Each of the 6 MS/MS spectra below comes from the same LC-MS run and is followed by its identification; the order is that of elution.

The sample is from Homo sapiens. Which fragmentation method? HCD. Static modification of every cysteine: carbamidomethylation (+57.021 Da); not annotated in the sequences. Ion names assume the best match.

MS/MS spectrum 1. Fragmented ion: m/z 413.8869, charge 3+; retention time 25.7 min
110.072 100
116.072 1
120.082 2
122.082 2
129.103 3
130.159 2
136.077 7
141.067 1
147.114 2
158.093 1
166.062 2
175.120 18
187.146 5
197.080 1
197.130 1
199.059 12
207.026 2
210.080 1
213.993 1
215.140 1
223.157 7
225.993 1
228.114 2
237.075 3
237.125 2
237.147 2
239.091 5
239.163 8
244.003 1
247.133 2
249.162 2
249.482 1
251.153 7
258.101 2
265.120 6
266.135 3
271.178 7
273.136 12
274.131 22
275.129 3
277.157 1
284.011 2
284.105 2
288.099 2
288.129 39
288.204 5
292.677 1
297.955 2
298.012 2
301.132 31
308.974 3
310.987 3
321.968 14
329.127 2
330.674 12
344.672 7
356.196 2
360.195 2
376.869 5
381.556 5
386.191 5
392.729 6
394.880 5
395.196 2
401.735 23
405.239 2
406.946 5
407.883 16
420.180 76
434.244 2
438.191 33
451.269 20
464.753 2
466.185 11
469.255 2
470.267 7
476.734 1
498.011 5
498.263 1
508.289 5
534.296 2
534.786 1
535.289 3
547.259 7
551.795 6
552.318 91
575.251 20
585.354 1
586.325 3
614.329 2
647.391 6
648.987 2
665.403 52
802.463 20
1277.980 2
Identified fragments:
immonium H	110.072
immonium Y	136.077
y1-NH3	158.093
y1	175.120
int. LT-CO	187.146
int. LT-H2O	197.130
int. LT	215.140
int. HL-CO	223.157
int. TY-CO	237.125
int. HH-CO	247.133
int. YI-CO	249.162
int. HL	251.153
int. TY	265.120
y2-NH3	271.178
a2	273.136
int. HH	275.129
int. YI	277.157
b4 2+	288.129
y2	288.204
b2	301.132
b5 2+	344.672
b6-H2O 2+	386.191
y6-H2O 2+	392.729
b6 2+	395.196
y6 2+	401.735
prec-H2O 3+	407.883
b3-H2O	420.180
y3-NH3	434.244
b3	438.191
y3	451.269
y7 2+	470.267
y4-NH3	535.289
a4	547.259
y8 2+	551.795
y4	552.318
b4	575.251
y5-H2O	647.391
y5	665.403
y6	802.463
Candidate peptides:
1. HYHHLTYIR 99%
Molecular formula: C58H82N18O13
Calculated monoisotopic mass: 1238.6309 Da
Taxon: Homo sapiens

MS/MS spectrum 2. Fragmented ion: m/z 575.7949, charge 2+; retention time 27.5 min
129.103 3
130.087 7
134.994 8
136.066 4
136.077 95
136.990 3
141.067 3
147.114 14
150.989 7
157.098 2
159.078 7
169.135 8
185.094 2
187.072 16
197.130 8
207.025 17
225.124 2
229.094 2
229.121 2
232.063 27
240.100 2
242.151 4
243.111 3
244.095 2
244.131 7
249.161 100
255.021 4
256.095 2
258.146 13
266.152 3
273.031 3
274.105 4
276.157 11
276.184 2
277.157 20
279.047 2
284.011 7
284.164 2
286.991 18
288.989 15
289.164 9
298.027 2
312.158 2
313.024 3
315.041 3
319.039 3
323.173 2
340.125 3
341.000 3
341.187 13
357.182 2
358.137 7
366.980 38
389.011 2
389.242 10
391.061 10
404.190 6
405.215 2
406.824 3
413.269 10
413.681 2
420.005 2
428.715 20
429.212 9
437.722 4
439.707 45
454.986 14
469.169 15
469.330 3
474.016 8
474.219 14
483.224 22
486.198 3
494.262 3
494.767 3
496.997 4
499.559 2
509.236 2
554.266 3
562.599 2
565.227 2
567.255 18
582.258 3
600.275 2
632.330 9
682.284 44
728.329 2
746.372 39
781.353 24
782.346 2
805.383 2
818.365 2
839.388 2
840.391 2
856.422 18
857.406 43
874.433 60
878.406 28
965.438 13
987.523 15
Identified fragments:
y1-H2O	129.103
y1-NH3	130.087
immonium Y	136.077
y1	147.114
int. NN	229.094
int. LQ	242.151
int. QN	243.111
int. NE	244.095
a2	249.161
y2-H2O	258.146
y2	276.157
b2	277.157
int. NNE-H2O	340.125
int. NEI	357.182
int. NNE	358.137
y3	389.242
b3	405.215
y7-H2O 2+	428.715
y7-NH3 2+	429.212
y7 2+	437.722
int. QNNE	486.198
y8 2+	494.262
y8 2+ isotope	494.767
y5	632.330
y6	746.372
y7-H2O	856.422
y7	874.433
y8	987.523
Candidate peptides:
1. YLQNNEIEK 99%
Molecular formula: C50H79N13O18
Calculated monoisotopic mass: 1149.5666 Da
Taxon: Homo sapiens

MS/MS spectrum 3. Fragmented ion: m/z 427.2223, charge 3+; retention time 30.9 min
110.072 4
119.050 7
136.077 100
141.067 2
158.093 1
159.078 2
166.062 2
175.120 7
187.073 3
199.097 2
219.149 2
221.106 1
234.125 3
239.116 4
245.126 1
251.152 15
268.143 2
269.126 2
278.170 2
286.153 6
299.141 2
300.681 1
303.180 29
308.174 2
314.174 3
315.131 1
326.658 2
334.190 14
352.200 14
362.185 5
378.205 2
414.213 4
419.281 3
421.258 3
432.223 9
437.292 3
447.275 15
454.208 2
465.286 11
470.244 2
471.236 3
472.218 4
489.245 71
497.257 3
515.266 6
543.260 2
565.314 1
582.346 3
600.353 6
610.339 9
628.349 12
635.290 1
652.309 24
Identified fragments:
immonium H	110.072
immonium Y	136.077
y1-NH3	158.093
int. GE-CO	159.078
y1	175.120
int. GE	187.073
int. HT-H2O	221.106
int. HT	239.116
y4 2+	245.126
b2	251.152
y2-NH3	286.153
y2	303.180
int. GEQ	315.131
y5 2+	326.658
b3-H2O	334.190
b3	352.200
int. TIY	378.205
y3-H2O	414.213
y3	432.223
a4	437.292
b4-H2O	447.275
b4	465.286
y4-H2O	471.236
y4-NH3	472.218
y4	489.245
int. HTIY	515.266
a5	600.353
b5-H2O	610.339
b5	628.349
y5	652.309
Candidate peptides:
1. IHTIYYGEQR 99%
Molecular formula: C58H86N16O17
Calculated monoisotopic mass: 1278.6357 Da
Taxon: Homo sapiens

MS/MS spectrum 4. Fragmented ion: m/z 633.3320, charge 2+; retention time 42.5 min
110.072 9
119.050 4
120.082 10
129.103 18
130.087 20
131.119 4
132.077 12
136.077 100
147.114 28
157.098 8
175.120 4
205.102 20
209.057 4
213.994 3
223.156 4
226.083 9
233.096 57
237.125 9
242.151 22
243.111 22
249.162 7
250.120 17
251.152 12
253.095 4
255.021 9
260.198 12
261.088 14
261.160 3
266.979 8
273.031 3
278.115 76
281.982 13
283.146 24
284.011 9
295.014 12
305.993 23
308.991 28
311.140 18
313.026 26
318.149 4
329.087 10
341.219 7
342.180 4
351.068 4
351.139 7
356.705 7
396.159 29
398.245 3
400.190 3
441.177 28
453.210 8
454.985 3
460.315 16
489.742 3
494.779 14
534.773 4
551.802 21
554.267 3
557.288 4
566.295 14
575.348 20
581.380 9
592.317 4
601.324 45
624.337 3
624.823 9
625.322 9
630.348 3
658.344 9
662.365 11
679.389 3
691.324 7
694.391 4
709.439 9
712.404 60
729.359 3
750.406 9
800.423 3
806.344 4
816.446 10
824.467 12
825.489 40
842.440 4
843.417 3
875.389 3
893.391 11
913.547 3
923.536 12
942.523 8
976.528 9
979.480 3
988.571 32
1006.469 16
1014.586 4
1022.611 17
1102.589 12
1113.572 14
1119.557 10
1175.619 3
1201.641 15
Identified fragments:
immonium H	110.072
y1-H2O	129.103
y1-NH3	130.087
immonium Y	136.077
y1	147.114
int. LH-CO	223.156
a2	250.120
int. LH	251.152
int. HD	253.095
y2	260.198
b2-NH3	261.088
b2	278.115
y6 2+	356.705
b3	441.177
int. LHDS	453.210
y4	460.315
y8 2+	494.779
y9 2+	551.802
b4	554.267
y5	575.348
prec-NH3 2+	624.823
prec-NH3 2+ isotope	625.322
b5	691.324
y6-H2O	694.391
y6	712.404
b6	806.344
y7	825.489
b7	893.391
b8	1006.469
y9	1102.589
b9	1119.557
Candidate peptides:
1. YNYLHDSLLK 99%
Molecular formula: C59H88N14O17
Calculated monoisotopic mass: 1264.6452 Da
Taxon: Homo sapiens

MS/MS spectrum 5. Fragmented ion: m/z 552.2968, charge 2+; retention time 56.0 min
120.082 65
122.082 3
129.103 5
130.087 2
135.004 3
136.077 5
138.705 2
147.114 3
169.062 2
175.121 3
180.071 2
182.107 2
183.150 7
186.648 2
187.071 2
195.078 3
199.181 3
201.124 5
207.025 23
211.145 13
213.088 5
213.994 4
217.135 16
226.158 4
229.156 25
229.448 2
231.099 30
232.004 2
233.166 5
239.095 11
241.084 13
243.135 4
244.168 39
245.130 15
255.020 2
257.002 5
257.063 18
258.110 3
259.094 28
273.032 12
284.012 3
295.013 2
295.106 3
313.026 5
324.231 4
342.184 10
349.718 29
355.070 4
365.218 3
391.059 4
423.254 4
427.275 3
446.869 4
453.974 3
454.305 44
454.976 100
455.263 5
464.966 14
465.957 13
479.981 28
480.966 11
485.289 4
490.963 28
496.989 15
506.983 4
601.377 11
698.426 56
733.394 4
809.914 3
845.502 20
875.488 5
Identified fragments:
immonium F	120.082
y1-H2O	129.103
y1-NH3	130.087
y1	147.114
int. PL-CO	183.150
int. PL	211.145
int. FP-CO	217.135
y2-H2O	226.158
a2	231.099
b2-H2O	241.084
y2	244.168
int. FP	245.130
b2	259.094
int. PFP	342.184
y6 2+	349.718
y7 2+	423.254
y4	454.305
y5	601.377
y6	698.426
y7	845.502
Candidate peptides:
1. EEFPFPLPK 99%
Molecular formula: C55H78N10O14
Calculated monoisotopic mass: 1102.5699 Da
Taxon: Homo sapiens

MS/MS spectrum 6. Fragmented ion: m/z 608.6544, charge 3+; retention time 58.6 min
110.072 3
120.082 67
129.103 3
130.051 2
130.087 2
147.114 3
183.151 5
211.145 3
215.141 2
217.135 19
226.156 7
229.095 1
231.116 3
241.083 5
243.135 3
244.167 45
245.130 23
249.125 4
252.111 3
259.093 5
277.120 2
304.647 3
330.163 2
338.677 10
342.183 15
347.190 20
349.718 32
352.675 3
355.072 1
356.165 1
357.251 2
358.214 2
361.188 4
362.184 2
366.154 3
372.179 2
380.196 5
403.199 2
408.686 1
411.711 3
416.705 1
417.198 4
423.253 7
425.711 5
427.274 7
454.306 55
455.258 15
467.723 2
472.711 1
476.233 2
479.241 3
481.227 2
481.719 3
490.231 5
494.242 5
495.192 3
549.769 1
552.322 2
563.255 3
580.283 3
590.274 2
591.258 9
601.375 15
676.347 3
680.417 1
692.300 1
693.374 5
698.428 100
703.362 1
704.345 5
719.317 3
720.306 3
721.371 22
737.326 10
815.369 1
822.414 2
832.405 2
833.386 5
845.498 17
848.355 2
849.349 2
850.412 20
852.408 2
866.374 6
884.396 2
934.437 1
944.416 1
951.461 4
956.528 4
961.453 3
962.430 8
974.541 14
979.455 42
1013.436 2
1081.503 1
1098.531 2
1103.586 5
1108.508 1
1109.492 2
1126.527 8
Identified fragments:
immonium H	110.072
immonium F	120.082
y1-H2O	129.103
y1-NH3	130.087
y1	147.114
int. PL-CO	183.151
int. PL	211.145
a2	215.141
int. FP-CO	217.135
y2-H2O	226.156
int. NN	229.095
int. EE-H2O	241.083
b2	243.135
y2	244.167
int. FP	245.130
int. EF-CO	249.125
int. HN	252.111
int. EE	259.093
int. EF	277.120
b5 2+	304.647
int. PFP	342.183
y6 2+	349.718
b6-NH3 2+	352.675
y3	357.251
int. FPL	358.214
b6 2+	361.188
b3-H2O	362.184
int. HNN	366.154
int. LEE	372.179
b3	380.196
b7-H2O 2+	416.705
b7-NH3 2+	417.198
y7 2+	423.253
b7 2+	425.711
y4	454.306
b4-H2O	476.233
int. HNNL	479.241
b8-H2O 2+	481.227
b8-NH3 2+	481.719
b8 2+	490.231
b4	494.242
int. PFPLP	552.322
b5-H2O	590.274
b5-NH3	591.258
y5	601.375
a6	693.374
y6	698.428
b6-H2O	703.362
b6-NH3	704.345
b6	721.371
a7	822.414
b7-H2O	832.405
b7-NH3	833.386
y7	845.498
b7	850.412
a8	951.461
y8-H2O	956.528
b8-H2O	961.453
b8-NH3	962.430
y8	974.541
b8	979.455
a9	1098.531
y9	1103.586
b9-H2O	1108.508
b9-NH3	1109.492
b9	1126.527
Candidate peptides:
1. LEHNNLEEFPFPLPK 99%
Molecular formula: C86H126N20O24
Calculated monoisotopic mass: 1822.9254 Da
Taxon: Homo sapiens